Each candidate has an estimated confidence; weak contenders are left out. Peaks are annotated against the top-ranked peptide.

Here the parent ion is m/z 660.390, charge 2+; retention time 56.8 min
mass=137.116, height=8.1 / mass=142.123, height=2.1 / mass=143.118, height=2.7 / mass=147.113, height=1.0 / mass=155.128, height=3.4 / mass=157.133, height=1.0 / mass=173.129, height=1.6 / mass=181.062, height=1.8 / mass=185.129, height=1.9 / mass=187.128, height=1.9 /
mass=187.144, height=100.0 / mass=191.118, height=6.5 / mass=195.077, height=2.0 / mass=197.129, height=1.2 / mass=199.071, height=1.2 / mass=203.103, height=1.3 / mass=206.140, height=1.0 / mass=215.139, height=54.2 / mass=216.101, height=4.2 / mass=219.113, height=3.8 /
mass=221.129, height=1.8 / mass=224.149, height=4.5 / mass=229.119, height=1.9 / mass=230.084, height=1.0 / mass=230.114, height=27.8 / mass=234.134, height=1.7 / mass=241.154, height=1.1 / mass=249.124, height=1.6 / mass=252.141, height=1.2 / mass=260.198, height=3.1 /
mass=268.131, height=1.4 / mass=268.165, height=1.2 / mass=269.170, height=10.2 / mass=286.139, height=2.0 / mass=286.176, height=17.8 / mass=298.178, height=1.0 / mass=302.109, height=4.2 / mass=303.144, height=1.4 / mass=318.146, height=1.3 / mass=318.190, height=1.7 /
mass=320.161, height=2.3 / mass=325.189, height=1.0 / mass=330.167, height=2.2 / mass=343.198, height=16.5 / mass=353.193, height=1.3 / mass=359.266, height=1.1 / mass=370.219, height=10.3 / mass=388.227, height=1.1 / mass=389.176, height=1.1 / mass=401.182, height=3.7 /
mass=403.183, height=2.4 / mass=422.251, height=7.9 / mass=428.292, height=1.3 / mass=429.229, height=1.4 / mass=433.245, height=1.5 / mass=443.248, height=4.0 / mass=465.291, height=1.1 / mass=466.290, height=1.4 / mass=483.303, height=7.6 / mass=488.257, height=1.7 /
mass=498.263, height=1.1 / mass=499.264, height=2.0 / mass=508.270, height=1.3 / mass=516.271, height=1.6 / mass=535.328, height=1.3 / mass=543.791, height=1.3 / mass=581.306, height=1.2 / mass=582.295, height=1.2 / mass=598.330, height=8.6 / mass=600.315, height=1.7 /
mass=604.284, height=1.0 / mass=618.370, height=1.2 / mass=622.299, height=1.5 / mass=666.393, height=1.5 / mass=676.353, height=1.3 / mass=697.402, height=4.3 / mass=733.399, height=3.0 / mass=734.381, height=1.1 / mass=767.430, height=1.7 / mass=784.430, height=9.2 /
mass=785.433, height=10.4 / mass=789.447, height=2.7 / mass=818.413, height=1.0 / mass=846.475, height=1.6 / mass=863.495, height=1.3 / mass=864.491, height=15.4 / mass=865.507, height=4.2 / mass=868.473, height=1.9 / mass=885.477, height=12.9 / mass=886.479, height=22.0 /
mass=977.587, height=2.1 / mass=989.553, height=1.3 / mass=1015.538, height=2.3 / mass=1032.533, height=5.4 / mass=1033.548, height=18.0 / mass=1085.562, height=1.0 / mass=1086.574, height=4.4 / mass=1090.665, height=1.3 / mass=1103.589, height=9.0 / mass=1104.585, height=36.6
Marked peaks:
  443.25 y4
  666.39 y6 +SK(+8)
  767.43 y7 +T
  864.49 y8 +P
  977.59 y9 +L
  1090.67 y10 +L
  230.11 b2 +TQ
  343.20 b3 +L
  229.12 y2-H2O
  846.48 y8-H2O
  325.19 b3-H2O
  535.33 b5-H2O
Possible identities:
#1 TQLLPTSK(+8)PVDL	0.70
Neutral mass: 1318.765 Da

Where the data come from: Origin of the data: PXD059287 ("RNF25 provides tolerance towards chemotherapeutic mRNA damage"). This one is from Homo sapiens. Sample details: strain: HAP1; material: cells; dose: 5 µM; time: 4 hours; extract: diGly (ubiquitin remnant) peptide enrichment. enzyme=trypsin. Spectra were recorded on Q Exactive Plus using HCD fragmentation.